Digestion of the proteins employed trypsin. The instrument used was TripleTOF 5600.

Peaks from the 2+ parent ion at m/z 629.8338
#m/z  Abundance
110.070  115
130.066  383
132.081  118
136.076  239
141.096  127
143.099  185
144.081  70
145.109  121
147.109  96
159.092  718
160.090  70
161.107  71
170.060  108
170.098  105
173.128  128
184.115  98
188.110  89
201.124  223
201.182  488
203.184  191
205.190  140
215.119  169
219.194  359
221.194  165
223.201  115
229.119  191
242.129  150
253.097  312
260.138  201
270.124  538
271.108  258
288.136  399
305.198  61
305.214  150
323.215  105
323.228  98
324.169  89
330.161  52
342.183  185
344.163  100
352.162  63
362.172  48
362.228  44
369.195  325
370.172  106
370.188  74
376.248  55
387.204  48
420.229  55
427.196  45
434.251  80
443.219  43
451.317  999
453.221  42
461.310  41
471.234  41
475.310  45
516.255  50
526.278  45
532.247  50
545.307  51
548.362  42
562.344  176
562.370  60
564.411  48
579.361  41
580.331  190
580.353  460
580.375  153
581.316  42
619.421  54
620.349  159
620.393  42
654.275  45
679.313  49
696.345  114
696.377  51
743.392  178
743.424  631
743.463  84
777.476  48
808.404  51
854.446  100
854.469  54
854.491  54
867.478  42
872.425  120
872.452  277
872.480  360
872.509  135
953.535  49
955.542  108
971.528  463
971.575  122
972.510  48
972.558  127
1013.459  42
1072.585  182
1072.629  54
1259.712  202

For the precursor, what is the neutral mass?
The m/z less the proton mass (1.00728), all multiplied by 2, is 1257.653 Da.

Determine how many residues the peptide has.
Length: 7 residues.

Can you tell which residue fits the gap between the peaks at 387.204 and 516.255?
Spacing 129.051 -> glutamate (E), residue mass 129.043.

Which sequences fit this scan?
WTVEYEK[iTRAQ8plex]
Match confidence: 99%

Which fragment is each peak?
136.076 is Y immonium, 159.092 is W immonium, 260.138 is a2, 270.124 is b2-H2O, 288.136 is b2, 305.214 is intact tag, 369.195 is b3-H2O, 387.204 is b3, 451.317 is y1, 516.255 is b4, 562.344 is y2-H2O, 580.353 is y2, 679.313 is b5, 743.424 is y3, 854.446 is y4-H2O, 872.480 is y4, 953.535 is y5-H2O, 971.528 is y5, 1072.585 is y6

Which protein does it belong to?
Bet v I/Major latex protein domain-containing protein (Ahy_A08g040444, A0A445BZL2), residues 118 to 124 (not unique: other genes encoding it, 6).

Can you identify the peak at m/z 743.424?
m/z 743.424 is labelled y3, which refers to the last 3 residues (YEK), charge 1+.

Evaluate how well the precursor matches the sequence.
-1.4 ppm, based on a calculated m/z of 629.8347.